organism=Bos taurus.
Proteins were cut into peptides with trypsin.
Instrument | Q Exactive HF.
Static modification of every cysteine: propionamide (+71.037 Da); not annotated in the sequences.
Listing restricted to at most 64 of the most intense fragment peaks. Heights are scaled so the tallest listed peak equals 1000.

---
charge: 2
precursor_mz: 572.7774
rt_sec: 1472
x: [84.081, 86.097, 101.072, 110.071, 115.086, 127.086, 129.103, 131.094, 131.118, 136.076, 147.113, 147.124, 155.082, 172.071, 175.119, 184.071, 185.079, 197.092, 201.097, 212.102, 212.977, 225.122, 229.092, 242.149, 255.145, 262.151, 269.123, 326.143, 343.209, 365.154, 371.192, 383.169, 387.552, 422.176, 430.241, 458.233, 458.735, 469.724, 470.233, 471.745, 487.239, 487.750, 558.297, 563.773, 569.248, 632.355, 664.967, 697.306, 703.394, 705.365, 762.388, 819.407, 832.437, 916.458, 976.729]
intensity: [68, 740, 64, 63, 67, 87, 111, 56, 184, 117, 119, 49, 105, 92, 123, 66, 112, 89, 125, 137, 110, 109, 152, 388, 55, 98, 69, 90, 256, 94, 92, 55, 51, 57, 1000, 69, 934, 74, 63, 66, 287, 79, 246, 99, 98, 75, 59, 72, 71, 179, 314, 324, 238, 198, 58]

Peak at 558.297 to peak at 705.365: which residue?
gap=147.068; residue=phenylalanine (F); residue mass=147.068

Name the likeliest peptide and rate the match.
GGGGPGGFQPASR
Reliability: high

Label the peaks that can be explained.
101.072 imm(Q), 127.086 internal GP-28, 155.082 internal GP, 172.071 b3, 175.119 y1, 201.097 a4, 212.102 internal GGP, 229.092 b4, 262.151 y2, 269.123 internal GGGP, 326.143 b5, 365.154 b6-18, 383.169 b6, 422.176 b7-18, 430.241 y4, 458.735 y9^2+, 487.239 y10^2+, 558.297 y5, 563.773 parent-18^2+, 569.248 b8-18, 697.306 b9-18, 705.365 y6, 762.388 y7, 819.407 y8, 916.458 y9

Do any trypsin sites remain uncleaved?
No missed sites.

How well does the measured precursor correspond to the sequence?
With a calculated m/z of 572.7783, the error comes to -1.6 ppm.

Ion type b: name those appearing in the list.
b3, b4, b5 and b6.